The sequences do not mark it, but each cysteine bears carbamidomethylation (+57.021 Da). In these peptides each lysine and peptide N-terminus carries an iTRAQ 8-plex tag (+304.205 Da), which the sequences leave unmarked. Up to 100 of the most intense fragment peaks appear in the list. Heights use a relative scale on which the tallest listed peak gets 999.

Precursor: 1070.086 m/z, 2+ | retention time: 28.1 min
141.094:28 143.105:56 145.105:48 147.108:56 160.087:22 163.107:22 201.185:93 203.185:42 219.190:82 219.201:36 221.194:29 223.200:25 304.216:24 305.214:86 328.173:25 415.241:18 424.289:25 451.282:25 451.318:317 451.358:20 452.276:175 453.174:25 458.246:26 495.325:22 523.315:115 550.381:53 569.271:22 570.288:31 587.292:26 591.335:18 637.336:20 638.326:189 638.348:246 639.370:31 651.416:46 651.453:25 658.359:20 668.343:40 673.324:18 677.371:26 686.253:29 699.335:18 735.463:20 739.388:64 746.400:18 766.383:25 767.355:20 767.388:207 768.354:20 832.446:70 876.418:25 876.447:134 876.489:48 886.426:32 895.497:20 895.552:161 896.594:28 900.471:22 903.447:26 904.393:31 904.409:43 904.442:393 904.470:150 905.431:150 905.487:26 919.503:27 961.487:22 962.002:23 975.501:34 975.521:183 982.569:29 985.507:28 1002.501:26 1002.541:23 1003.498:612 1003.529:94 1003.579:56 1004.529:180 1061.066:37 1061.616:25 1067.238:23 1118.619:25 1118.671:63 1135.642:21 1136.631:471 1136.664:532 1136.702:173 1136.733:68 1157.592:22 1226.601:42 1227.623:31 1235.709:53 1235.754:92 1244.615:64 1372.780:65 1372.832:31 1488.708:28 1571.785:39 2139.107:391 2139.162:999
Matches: {"FADEHVPGSPFTVK": "high, 99%"}
Modified residues: only the fixed ones; Chemical formula: C85[13C]14H151N23[15N]2O27; Monoisotopic mass: 2138.1622 Da; Cleavages seen: 10 of 13; Source protein: Filamin-B (Flnb, Q80X90); Protein positions: 2075-2088; Species: Mus musculus; Observed mass: 2138.157 Da
Marked peaks: 305.214 [tag ion]; 424.289 [a1]; 451.318 [y1]; 452.276 [b1]; 453.174 [internal ADEH]; 495.325 [a2]; 523.315 [b2]; 550.381 [y2]; 570.288 [b8-H2O(2+)]; 638.348 [b3]; 739.388 [a4]; 767.388 [b4]; 876.447 [a5]; 886.426 [b5-H2O]; 895.552 [y5]; 904.442 [b5]; 975.521 [a6]; 982.569 [y6]; 985.507 [b6-H2O]; 1003.529 [b6]; 1061.066 [precursor-H2O(2+)]; 1118.671 [y8-H2O]; 1136.664 [y8]; 1157.592 [b8]; 1226.601 [b9-H2O]; 1235.709 [y9]; 1244.615 [b9]; 1372.780 [y10]; 1571.785 [b12-H2O]; 2139.162 [precursor]

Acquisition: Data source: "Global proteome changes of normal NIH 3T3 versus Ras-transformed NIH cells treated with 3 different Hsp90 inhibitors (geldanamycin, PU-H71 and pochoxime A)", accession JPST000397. Taxon: Mus musculus. Experimental condition: material: cultured fibroblast cells; time: 24 h treatment; medium: DMEM with 10% fetal bovine serum; mixed in run: normal NIH-3T3 and Ras-transformed NIH-3T3 cells treated with vehicle (DMSO), geldanamycin, PU-H71 or pochoxime A. Proteins were subjected to digestion with trypsin. Acquisition was done on TripleTOF 5600.